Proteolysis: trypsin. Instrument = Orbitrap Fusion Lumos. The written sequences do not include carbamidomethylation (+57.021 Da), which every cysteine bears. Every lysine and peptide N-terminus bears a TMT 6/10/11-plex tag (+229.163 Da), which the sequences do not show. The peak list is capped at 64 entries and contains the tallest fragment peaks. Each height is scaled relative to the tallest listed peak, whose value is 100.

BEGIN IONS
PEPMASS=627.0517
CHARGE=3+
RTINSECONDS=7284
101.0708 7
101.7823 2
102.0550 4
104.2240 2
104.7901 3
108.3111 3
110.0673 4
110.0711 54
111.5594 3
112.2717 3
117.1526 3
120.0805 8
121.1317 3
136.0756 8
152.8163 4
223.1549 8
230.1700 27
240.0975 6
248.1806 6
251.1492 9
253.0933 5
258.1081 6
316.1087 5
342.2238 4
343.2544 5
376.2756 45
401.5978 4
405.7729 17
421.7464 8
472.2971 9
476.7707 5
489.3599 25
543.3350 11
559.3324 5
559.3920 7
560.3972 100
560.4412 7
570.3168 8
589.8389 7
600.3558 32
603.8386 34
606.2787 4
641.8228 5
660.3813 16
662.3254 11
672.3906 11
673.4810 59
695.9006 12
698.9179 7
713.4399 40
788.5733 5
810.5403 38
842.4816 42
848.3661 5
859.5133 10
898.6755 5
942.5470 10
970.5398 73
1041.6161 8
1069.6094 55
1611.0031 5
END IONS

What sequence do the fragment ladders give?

Since the precursor at m/z 627.0517 has charge 3+, its neutral mass is 1878.133 Da.

y series, read from the C-terminus, starting from water plus a proton (19.018):
y1 376.2756: +357.2578 = K(+229.16)
y2 489.3599: +113.0843 = L/I
y3 560.3972: +71.0373 = A
y4 673.4810: +113.0838 = L/I
y5 810.5403: +137.0593 = H
Between the last y ion and the whole peptide (MH+): 1068.60 = an unassigned stretch

We read the b series from the N-terminus, starting from a proton (1.007):
b1 343.2544: +342.2471 = L/I with the terminal +229.16
b2 472.2971: +129.0427 = E
b3 543.3350: +71.0379 = A
b4 600.3558: +57.0208 = G
b5 713.4399: +113.0841 = L/I
b6 842.4816: +129.0417 = E
b7 970.5398: +128.0582 = Q
b8 1069.6094: +99.0696 = V

The match is LEAGLEQVHLALK (calculated mass 1878.134 Da). The steps do not tell L from I, so the letters chosen there are not shown by the ladders.

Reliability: confident
Marked peaks: 101.07 -> Q immonium; 102.06 -> E immonium; 110.07 -> H immonium; 223.15 -> int. HL-CO; 230.17 -> intact tag; 240.10 -> int. EQ-H2O; 251.15 -> int. HL; 258.11 -> int. EQ; 343.25 -> b1; 376.28 -> y1; 405.77 -> y5 2+; 472.30 -> b2; 489.36 -> y2; 543.34 -> b3; 560.40 -> y3; 600.36 -> b4; 603.84 -> b9 2+; 660.38 -> b10 2+; 673.48 -> y4; 695.90 -> b11 2+; 713.44 -> b5; 810.54 -> y5; 842.48 -> b6; 942.55 -> a7; 970.54 -> b7; 1041.62 -> a8; 1069.61 -> b8